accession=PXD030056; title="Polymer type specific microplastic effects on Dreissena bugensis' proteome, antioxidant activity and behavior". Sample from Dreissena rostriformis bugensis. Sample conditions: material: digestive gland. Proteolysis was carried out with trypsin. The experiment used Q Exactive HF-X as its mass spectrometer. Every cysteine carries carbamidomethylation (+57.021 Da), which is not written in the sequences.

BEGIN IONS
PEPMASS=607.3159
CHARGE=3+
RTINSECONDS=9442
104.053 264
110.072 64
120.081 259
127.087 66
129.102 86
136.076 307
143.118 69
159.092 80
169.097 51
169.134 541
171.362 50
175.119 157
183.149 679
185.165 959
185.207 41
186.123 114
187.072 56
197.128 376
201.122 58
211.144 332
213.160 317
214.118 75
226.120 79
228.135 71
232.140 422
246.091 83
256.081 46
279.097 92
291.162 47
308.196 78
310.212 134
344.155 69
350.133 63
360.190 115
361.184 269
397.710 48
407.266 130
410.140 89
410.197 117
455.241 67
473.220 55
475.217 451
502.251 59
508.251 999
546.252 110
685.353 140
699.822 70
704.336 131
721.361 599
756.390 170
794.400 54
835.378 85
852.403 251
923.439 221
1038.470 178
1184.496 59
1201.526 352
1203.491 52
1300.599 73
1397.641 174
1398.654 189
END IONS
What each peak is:
* 175.119 = y1
* 232.140 = y2
* 361.184 = y3
* 508.251 = y4
* 721.361 = y6
* 852.403 = y7
* 923.439 = y8
* 1038.470 = y9
* 1201.526 = y10
* 1300.599 = y11
* 1397.641 = y12
* 213.160 = b2
* 310.212 = b3
* 344.155 = y3-NH3
* 704.336 = y6-NH3
* 835.378 = y7-NH3
* 1184.496 = y10-NH3
* 185.165 = a2
* 169.134 = int VP-CO
* 183.149 = int PI-CO
* 186.123 = int NV-CO
* 187.072 = int DA
* 197.128 = int VP
* 211.144 = int PI
* 214.118 = int NV
* 246.091 = int MN
* 279.097 = int YD
* 308.196 = int PIP
* 350.133 = int YDA
* 360.190 = int PVY
* 407.266 = int VPIP
* 475.217 = int PVYD
* 546.252 = int PVYDA
* 685.353 = int PIPVYD
* 104.053 = immonium M
* 120.081 = immonium F
* 136.076 = immonium Y
* 1398.654 = y12 iso1
Candidate: IVPIPVYDAMNVFEGR
Est. probability: 99%
Precursor mass error: -4.4 ppm
Intensity explained: 86%
Source protein: ALIX V-shaped domain-containing protein (DPMN_056792, A0A9D4HTJ0)
Observed mass: 1818.926 Da